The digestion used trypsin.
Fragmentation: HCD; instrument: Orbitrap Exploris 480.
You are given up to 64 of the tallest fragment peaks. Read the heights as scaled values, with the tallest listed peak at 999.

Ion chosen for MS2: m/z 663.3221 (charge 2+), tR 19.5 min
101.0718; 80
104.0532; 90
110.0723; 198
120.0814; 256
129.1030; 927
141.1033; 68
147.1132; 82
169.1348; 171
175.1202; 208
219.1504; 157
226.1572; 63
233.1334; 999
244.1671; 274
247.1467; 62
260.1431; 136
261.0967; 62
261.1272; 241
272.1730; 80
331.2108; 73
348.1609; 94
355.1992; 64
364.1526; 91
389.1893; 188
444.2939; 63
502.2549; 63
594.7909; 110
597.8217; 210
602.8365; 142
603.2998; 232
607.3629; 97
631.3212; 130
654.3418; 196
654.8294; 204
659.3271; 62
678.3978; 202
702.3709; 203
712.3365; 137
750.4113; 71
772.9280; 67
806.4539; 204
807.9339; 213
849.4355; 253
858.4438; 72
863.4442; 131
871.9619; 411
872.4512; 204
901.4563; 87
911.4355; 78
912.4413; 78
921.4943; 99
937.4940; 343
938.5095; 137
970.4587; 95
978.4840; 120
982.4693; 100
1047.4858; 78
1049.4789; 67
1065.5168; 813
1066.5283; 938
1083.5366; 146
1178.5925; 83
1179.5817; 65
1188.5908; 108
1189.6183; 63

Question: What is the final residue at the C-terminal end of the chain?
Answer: K = lysine.

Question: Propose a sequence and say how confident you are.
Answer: M[+15.9949]ISEFVTEEPK - 99%

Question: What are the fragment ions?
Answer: {"y1": 147.1132, "y2": 244.1671, "y4": 502.2549, "y5": 603.2998, "y6": 702.3709, "y7": 849.4355, "y8": 978.4840, "y9": 1065.5168, "y10": 1178.5925, "b2": 261.1272, "b3": 348.1609, "y1-H2O": 129.1030, "y2-H2O": 226.1572, "y3-H2O": 355.1992, "a2": 233.1334, "precursor-CH4SO²⁺": 631.3212, "int. SEF": 364.1526, "immonium M": 104.0532, "immonium F": 120.0814, "y9 iso1": 1066.5283}
Likely interfering peptide: MKEMQAYIGVR, 2+, precursor 663.34. Ions: y1 175.1202, b2 260.1431, y3 331.2108, b3 389.1893, y4 444.2939, y5 607.3629, y6 678.3978, y7 806.4539, y8 937.4940